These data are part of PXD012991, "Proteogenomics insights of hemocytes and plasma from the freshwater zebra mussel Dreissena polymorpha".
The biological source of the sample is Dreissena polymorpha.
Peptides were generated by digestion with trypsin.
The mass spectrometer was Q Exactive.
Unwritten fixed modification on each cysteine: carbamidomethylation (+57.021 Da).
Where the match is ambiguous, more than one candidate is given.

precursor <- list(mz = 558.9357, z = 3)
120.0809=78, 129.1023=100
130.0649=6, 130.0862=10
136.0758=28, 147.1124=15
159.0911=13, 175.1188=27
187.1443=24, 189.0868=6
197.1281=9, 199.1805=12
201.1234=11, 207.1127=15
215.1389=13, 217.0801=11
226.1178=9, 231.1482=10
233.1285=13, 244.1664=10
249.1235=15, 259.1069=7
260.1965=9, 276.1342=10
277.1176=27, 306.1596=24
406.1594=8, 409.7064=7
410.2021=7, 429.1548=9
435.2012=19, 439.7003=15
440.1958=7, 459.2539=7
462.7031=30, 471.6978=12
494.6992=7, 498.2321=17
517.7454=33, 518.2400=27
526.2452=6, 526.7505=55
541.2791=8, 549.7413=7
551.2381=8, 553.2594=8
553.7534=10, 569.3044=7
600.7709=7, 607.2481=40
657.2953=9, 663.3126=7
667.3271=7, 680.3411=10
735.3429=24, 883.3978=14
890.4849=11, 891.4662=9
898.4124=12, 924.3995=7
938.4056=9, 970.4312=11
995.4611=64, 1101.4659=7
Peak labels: 120.0809: Imm-F; 136.0758: Imm-Y; 175.1188: y1; 306.1596: y2; 435.2012: y3; 498.2321: y8++; 553.2594: precursor-NH3+++; 553.7534: y9-NH3++; 607.2481: y5; 663.3126: b5-NH3; 680.3411: b5; 735.3429: y6; 898.4124: y7; 995.4611: y8
Proposed peptides:
- KFEFQPYKGDEMR [0.99]
Modifications: none | Formula: C76H111N19O22S | Precursor mass error: -1.1 ppm | Cleavages seen: 7 of 12 | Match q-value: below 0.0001 | Protein match: SLIT-ROBO Rho GTPase activating protein (DPMN_005058, A0A9D4MPM5) | Precursor neutral mass: 1673.785 Da